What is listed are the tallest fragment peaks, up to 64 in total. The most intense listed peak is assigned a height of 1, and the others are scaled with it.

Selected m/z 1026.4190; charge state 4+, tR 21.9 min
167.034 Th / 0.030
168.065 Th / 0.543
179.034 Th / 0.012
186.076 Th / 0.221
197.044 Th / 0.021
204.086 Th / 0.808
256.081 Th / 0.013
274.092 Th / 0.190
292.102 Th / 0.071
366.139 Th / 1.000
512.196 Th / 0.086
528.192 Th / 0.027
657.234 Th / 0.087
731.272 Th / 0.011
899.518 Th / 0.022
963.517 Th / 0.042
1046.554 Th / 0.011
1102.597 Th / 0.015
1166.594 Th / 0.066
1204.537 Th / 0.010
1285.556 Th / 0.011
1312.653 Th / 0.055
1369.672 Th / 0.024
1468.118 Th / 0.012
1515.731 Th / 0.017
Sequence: unassigned
Precursor neutral mass: 4101.647 Da

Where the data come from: Proteins digested either in solution (ISD) or by protein aggregation capture (PAC); optional plasma pretreatments coded SMSC and RPR; LC-MS/MS proteomics. enzyme=trypsin. Fragmentation method: HCD.